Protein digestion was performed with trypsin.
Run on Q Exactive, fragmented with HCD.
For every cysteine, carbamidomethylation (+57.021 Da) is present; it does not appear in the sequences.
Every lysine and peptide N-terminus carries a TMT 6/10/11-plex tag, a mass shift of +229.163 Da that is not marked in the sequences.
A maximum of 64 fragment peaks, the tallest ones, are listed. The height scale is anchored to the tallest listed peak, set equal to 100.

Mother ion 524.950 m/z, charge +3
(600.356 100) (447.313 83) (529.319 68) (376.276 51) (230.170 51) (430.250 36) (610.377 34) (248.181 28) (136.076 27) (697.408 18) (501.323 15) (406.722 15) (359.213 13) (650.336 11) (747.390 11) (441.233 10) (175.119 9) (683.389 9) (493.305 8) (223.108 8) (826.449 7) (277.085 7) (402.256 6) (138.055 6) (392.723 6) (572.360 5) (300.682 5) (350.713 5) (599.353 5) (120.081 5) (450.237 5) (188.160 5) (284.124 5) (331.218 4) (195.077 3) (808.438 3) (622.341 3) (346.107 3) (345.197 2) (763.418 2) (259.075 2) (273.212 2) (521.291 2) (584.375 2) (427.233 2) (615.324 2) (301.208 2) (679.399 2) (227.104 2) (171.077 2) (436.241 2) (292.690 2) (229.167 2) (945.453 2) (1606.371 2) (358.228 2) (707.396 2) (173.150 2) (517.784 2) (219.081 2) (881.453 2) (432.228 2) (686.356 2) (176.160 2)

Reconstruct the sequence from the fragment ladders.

Converting the precursor at m/z 524.950 (3+) to neutral mass gives 1571.828 Da.

y ladder from the C-terminus, baseline water + proton = 19.018:
y1 376.276: +357.258 = K(+229.16)
y2 447.313: +71.037 = A
y3 610.377: +163.064 = Y
y4 697.408: +87.031 = S
y5 826.449: +129.041 = E
The gap from the last y ion to the whole peptide (MH+) is 746.39, which corresponds to an open gap

The b series goes from the N-terminus, and its starting value is a proton (1.007):
b1 359.213: +358.206 = E with the terminal +229.16
b2 430.250: +71.037 = A
b3 529.319: +99.069 = V
b4 600.356: +71.037 = A
b5 747.390: +147.034 = M(+15.99)

With a calculated mass of 1571.827 Da, EAVAM[Oxidation]ESYAK is the matched peptide.

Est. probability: 99%
Matched peaks:
m/z 376.28: y(1)
m/z 447.31: y(2)
m/z 610.38: y(3)
m/z 697.41: y(4)
m/z 826.45: y(5)
m/z 359.21: b(1)
m/z 430.25: b(2)
m/z 529.32: b(3)
m/z 600.36: b(4)
m/z 747.39: b(5)
m/z 679.40: y(4)-H2O
m/z 808.44: y(5)-H2O
m/z 683.39: b(5)-CH4SO
m/z 945.45: b(7)-H2O
m/z 331.22: a(1)
m/z 402.26: a(2)
m/z 501.32: a(3)
m/z 572.36: a(4)
m/z 219.08: AM[Oxidation] internal
m/z 259.08: M[Oxidation]E-H2O internal
m/z 277.09: M[Oxidation]E internal
m/z 136.08: immonium Y
m/z 230.17: cleaved tag